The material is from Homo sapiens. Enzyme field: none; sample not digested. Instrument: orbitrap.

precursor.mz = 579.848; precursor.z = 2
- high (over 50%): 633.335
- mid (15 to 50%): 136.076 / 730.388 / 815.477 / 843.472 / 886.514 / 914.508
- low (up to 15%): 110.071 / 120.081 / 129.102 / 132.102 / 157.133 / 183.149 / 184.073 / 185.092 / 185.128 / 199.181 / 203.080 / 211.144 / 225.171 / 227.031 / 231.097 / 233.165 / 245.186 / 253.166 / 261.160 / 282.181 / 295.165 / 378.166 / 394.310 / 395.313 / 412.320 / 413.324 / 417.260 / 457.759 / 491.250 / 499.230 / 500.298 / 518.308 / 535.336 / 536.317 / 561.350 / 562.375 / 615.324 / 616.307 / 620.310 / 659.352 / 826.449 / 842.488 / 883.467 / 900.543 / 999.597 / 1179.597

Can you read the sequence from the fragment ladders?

With m/z 579.848 and charge 2+, the precursor has a neutral mass of 1157.681 Da.

b series from the N-terminal end, starting value H+ (1.007):
b(n) 417.260: +416.253 = unidentified residues
b(n) 518.308: +101.048 = T
b(n) 633.335: +115.027 = D
b(n) 730.388: +97.053 = P
b(n) 843.472: +113.084 = L/I
b(n) 914.508: +71.036 = A
(MH+ - H2O) less the final b ion: 226.17 = a mass that would fit L/I + L/I

Putting the steps together: [gap 416.253]TDPLA[gap 226.17]. This is not a full sequence. Leu and Ile weigh the same, so both are written L.

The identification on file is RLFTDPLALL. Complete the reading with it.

The gap of 416.253 is RLF, calculated 416.254.
The gap of 226.17 is LL, calculated 226.168.
The peptide's calculated mass is 1157.681 Da.

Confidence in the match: near certain, 99%
Explained peaks: y1 at 132.102, y2 at 245.186, b3 at 417.260, b4 at 518.308, b5 at 633.335, b6 at 730.388, b7 at 843.472, b8 at 914.508, b8 2+ at 457.759, b2-NH3 at 253.166, b4-H2O at 500.298, b5-H2O at 615.324, b5-NH3 at 616.307, b7-NH3 at 826.449, a7 at 815.477, a8 at 886.514, internal LA-CO at 157.133, internal PL-CO at 183.149, internal LA at 185.128, internal PL at 211.144, internal LF-CO at 233.165, internal LF at 261.160, internal PLA at 282.181, imm F at 120.081